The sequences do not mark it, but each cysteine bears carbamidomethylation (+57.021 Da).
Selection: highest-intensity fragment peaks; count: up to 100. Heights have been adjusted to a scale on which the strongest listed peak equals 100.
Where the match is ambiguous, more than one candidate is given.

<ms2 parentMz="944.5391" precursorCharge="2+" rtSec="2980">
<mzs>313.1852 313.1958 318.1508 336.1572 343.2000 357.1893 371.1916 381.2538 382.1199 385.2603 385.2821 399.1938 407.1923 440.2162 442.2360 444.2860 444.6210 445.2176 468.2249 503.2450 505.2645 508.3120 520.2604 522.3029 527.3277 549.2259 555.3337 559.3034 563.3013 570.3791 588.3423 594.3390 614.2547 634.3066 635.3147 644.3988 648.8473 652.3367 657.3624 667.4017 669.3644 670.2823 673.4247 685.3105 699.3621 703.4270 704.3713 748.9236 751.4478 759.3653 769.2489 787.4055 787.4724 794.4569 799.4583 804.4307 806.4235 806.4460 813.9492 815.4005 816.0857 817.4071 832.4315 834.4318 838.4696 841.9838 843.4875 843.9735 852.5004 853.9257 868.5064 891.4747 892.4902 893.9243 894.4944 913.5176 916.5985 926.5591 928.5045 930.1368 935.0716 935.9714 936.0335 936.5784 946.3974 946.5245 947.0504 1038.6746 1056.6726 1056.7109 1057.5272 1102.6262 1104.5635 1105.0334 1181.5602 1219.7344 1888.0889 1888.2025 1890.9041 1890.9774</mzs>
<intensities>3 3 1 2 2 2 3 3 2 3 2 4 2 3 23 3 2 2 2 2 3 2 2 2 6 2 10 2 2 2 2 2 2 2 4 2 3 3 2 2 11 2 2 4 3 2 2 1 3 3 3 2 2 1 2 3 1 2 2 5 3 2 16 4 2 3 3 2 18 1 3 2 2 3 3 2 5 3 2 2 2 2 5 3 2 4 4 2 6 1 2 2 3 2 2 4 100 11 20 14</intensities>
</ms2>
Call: AIQELNYIPLYGKPIR
Confidence: 0.90
Modified residues: none | Elemental formula: C89H142N22O23 | Monoisotopic mass: 1887.0618 Da | Intensity explained: 41% | Backbone bonds with an ion: 5 of 15 | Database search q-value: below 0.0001 | Protein's organism: Arabidopsis thaliana | Precursor neutral mass: 1887.064 Da
Peak annotations: 385.26 [y3] | 442.24 [b4] | 570.38 [y5] | 652.34 [b6-NH3] | 669.36 [b6] | 804.43 [a7] | 815.40 [b7-NH3] | 832.43 [b7] | 843.49 [y14-H2O²⁺] | 843.97 [y14-NH3²⁺] | 926.56 [y8-NH3] | 936.03 [precursor-NH3²⁺] | 1056.67 [y9] | 1219.73 [y10] | 1888.09 [precursor]

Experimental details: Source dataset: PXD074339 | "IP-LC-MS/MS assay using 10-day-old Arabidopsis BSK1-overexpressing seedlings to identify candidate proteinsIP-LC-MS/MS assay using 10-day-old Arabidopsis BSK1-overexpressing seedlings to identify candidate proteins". Sample organism: Arabidopsis thaliana. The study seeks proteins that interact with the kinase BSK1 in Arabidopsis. Experimental condition: material: seedlings; time: 10 days; extract: anti-GFP immunoprecipitation. Digestion of the proteins employed trypsin. Tandem mass spectra were obtained on timsTOF Pro by means of CID fragmentation.